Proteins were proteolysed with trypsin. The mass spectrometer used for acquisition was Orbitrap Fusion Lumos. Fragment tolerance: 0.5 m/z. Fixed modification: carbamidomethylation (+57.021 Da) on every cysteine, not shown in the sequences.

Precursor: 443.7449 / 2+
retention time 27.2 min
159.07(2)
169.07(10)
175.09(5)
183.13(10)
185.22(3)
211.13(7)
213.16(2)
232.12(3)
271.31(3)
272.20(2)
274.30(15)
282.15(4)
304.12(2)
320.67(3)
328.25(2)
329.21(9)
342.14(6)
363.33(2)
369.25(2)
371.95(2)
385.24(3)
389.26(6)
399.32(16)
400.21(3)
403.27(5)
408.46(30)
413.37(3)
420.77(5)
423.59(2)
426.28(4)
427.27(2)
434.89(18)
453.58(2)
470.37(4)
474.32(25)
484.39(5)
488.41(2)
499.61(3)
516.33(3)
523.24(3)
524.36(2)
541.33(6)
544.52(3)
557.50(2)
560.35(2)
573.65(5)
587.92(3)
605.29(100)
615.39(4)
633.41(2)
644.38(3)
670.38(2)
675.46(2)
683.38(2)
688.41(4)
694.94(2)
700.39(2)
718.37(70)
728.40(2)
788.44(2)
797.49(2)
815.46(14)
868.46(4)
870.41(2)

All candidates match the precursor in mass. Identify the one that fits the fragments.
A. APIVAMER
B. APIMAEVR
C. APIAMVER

APIMAEVR, labeled B. In terms of matched b and y ions, the counts are 9 for A, 12 for B and 10 for C.

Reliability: very strong, 99%
Peak identities: 169.07 -> b2+, 175.09 -> y1+, 274.30 -> y2+, 282.15 -> b3+, 399.32 -> y7-H2O++, 403.27 -> y3+, 408.46 -> y7++, 413.37 -> b4+, 434.89 -> prec-H2O++, 474.32 -> y4+, 484.39 -> b5+, 605.29 -> y5+, 718.37 -> y6+, 797.49 -> y7-H2O+, 815.46 -> y7+